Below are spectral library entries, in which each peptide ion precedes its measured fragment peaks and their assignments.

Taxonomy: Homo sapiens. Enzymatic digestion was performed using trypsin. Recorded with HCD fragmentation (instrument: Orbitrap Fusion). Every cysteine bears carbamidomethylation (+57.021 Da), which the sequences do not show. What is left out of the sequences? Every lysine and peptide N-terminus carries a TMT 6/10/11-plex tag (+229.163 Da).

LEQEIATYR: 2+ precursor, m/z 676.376
BEGIN PEAKS
110.071  45%
120.081  12%
136.076  44% <immonium Y>
158.092  7% <y1-NH3>
173.149  6%
173.458  27%
175.119  50% <y1>
230.170  100% <cleaved tag>
235.119  8%
237.123  8%
248.180  64%
265.118  7%
315.259  15% <a1>
321.155  11% <y2-NH3>
338.182  15% <y2>
343.254  18% <b1>
345.198  20%
376.275  44%
422.204  8% <y3-NH3>
430.285  10%
457.298  7%
458.282  35%
472.297  15% <b2>
473.330  13%
489.359  12%
543.370  14%
570.382  62%
571.364  71%
579.297  20%
585.355  34%
600.355  13% <b3>
604.364  9%
621.316  7%
623.351  19% <y5>
644.835  23%
654.361  15%
667.367  9% <p-H2O 2+>
684.422  8%
691.397  14%
692.386  14%
701.401  8% <a4>
720.391  8%
729.398  49% <b4>
747.421  8%
753.446  6%
754.466  9%
757.431  14%
781.477  59%
782.469  32%
842.484  26% <b5>
858.483  7%
870.509  11%
880.451  20% <y7>
907.544  7%
913.519  29% <b6>
969.522  17%
996.558  12% <b7-H2O>
1009.496  28% <y8>
1014.566  20% <b7>
1122.580  12%
1192.539  9%
1193.630  14%
1194.610  66%
1197.620  49%
END PEAKS
Probability correct: 0.99

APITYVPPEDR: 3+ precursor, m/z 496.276
BEGIN PEAKS
110.071  2%
119.049  1%
136.076  55% <immonium Y>
158.092  1% <y1-NH3>
173.461  2%
175.119  19% <y1>
199.634  1%
210.025  5%
227.102  1% <internal-PE>
230.170  8% <cleaved tag>
235.144  2%
237.123  2% <internal-TY-CO>
242.178  3%
248.181  2%
258.624  5% <y4 2+>
265.118  1% <internal-TY>
273.212  3% <a1>
290.146  10% <y2>
297.694  5%
301.207  19% <b1>
307.150  22% <y5 2+>
312.192  1% <internal-PIT>
342.129  2% <internal-PED>
343.254  2%
376.275  4%
398.260  3% <b2>
419.188  3% <y3>
439.182  4% <internal-PPED>
456.210  5%
457.190  2%
475.255  1% <internal-PITY>
483.349  4% <a3>
499.214  3% <y4-NH3>
511.344  17% <b3>
516.241  33% <y4>
553.262  5%
568.363  5%
584.397  4% <a4>
593.380  1%
594.382  40% <b4-H2O>
595.284  8% <y5-H2O>
596.267  6% <y5-NH3>
611.391  2%
612.392  58% <b4>
613.294  100% <y5>
613.386  15%
614.398  2%
649.391  2%
659.335  2%
703.440  1%
712.363  8% <y6>
729.451  1%
731.428  4%
747.461  14% <a5>
757.445  11% <b5-H2O>
774.454  2%
775.456  47% <b5>
832.550  2%
834.515  2%
835.496  1%
836.522  2%
846.528  2% <a6>
874.524  6% <b6>
875.426  5% <y7>
END PEAKS
Probability correct: 0.99

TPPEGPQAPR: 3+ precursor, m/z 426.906
BEGIN PEAKS
101.071  7% <immonium Q>
110.071  75%
112.087  7% <immonium R-NH3>
115.087  8%
136.076  15%
155.082  8% <internal-GP>
158.092  13% <y1-NH3>
170.121  27%
173.457  29%
175.119  48% <y1>
176.159  5%
184.118  5%
195.113  6% <internal-PP>
200.642  66%
214.639  15%
226.119  7% <internal-PQ>
230.170  59% <cleaved tag>
248.181  34%
255.145  17% <y2-NH3>
272.172  11% <y2>
276.150  9% <y5-NH3 2+>
284.664  18% <y5 2+>
285.821  6%
287.192  8%
291.664  6%
303.223  9% <a1>
324.155  8% <internal-PPE>
331.218  100% <b1>
343.209  30% <y3>
367.229  26%
376.275  18%
381.178  7% <internal-PPEG>
384.244  14%
388.225  7%
388.726  7%
394.706  8%
416.235  13%
416.774  8%
437.250  6%
453.256  5% <y4-H2O>
454.238  18% <y4-NH3>
471.267  40% <y4>
515.302  7%
517.296  18%
533.276  6%
541.390  6%
560.851  6%
561.352  6%
568.321  28% <y5>
574.810  12%
582.319  13%
624.844  5%
625.342  40% <y6>
628.362  7%
654.365  14% <b4>
693.377  6% <b5-H2O>
694.344  7%
695.347  11%
699.359  6%
711.388  14% <b5>
717.388  6%
736.376  13% <y7-H2O>
745.383  15%
754.388  12% <y7>
END PEAKS
Probability correct: 0.99

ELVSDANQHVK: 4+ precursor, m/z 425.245
BEGIN PEAKS
110.071  41% <immonium H>
157.061  4%
158.092  5%
173.454  5%
175.119  24%
203.066  8% <internal-SD>
230.170  23% <cleaved tag>
248.181  41%
255.625  6%
264.630  9%
284.135  4%
290.146  4%
306.705  13% <y3 2+>
331.218  11% <a1>
343.254  6%
349.225  5%
357.206  5%
359.213  67% <b1>
361.729  4%
362.220  7% <y4-NH3 2+>
376.276  43% <y1>
388.146  4% <internal-SDAN>
391.194  27%
403.741  7%
410.729  4%
420.991  6% <p-NH3 4+>
421.244  5% <p-NH3 4+ isotope>
427.755  5% <y5 2+>
437.276  13%
444.302  29% <a2>
454.763  4% <y6-NH3 2+>
458.281  18%
463.275  14% <y6 2+>
472.297  100% <b2>
472.812  7%
475.344  43% <y2>
485.330  4%
486.810  9%
494.276  4%
508.254  4%
508.331  6%
520.789  10% <y7 2+>
522.328  15%
528.253  4%
543.371  4% <a3>
543.851  7%
555.793  7% <y8-NH3 2+>
557.848  14%
564.305  22% <y8 2+>
571.366  17% <b3>
575.343  10%
585.274  10%
586.359  24%
612.403  28% <y3>
621.340  5%
626.371  8%
653.266  4%
656.311  8%
676.394  6%
692.376  8%
693.375  18%
696.385  10%
723.438  4% <y4-NH3>
727.349  4%
END PEAKS
Probability correct: 0.99

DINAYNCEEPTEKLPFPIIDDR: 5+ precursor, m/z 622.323
BEGIN PEAKS
102.055  9% <immonium E>
110.071  17%
120.081  15% <immonium F>
132.076  6%
133.043  7% <immonium C(cam)>
136.076  82% <immonium Y>
173.457  40%
175.119  22% <y1>
183.149  15% <internal-LP-CO>
211.144  12% <internal-LP>
217.134  15% <internal-PF-CO>
230.170  37% <cleaved tag>
245.128  7% <internal-PF>
248.181  14%
275.081  10% <internal-NC>
290.080  8% <internal-CE>
290.145  39% <y2>
322.184  11%
343.207  16%
345.197  9% <b1>
363.248  11%
364.700  19% <y6 2+>
376.275  37%
381.205  7%
385.752  7%
405.173  10% <y3>
419.123  11% <internal-CEE>
458.281  18% <b2>
487.306  8% <internal-EK>
489.360  38%
490.318  17%
518.257  30% <y4>
526.813  6%
540.754  10%
572.323  63% <b3>
588.356  8% <internal-TEK>
588.428  26%
589.386  17%
615.367  17% <a4>
631.341  19% <y5>
639.867  12%
643.361  100% <b4>
685.408  29% <internal-PTEK>
689.409  8%
725.488  22%
728.394  86% <y6>
757.430  17%
778.430  8% <a5>
796.441  6%
798.495  22% <internal-PTEKL>
806.425  41% <b5>
855.514  7%
856.501  28%
875.460  10% <y7>
885.503  24% <y13 2+>
897.571  8%
920.464  18% <b6>
969.578  7%
972.515  49% <y8>
1042.615  11%
1070.630  7%
1123.655  9%
1141.668  11%
1338.590  6% <b9>
END PEAKS
Probability correct: 0.99